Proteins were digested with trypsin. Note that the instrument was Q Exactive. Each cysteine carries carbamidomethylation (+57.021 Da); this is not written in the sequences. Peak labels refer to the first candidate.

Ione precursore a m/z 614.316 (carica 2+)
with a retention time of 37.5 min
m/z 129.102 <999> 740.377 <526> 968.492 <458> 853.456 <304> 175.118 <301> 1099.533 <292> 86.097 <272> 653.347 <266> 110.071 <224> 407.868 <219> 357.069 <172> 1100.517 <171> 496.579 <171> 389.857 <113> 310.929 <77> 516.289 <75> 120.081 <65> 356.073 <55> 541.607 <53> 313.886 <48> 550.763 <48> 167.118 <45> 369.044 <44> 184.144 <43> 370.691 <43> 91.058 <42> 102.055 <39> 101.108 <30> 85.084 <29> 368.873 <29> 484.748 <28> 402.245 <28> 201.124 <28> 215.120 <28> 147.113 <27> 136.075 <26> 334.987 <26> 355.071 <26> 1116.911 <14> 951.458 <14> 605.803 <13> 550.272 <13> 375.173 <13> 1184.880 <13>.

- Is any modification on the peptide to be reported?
  No reportable modification.

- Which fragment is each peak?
  y1 = 175.118, y3 = 402.245, y4 = 516.289, y5 = 653.347, y6 = 740.377, y6++ = 370.691, y7 = 853.456, y8 = 968.492, y8++ = 484.748, y9 = 1099.533, y9++ = 550.272, b3 = 375.173, y8-NH3 = 951.458, a1 = 101.108, precursor-NH3++ = 605.803, int(LS) = 201.124, imm L/I = 86.097, imm H = 110.071

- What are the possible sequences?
  KMDLSHNNLR
Probability correct: 0.99

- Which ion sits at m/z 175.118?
  The ion observed at m/z 175.118 is y1. It represents the last residue (R), charge 1+.

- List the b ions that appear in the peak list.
  b3.

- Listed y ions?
  y1, y3, y4, y5, y6, y7, y8 and y9.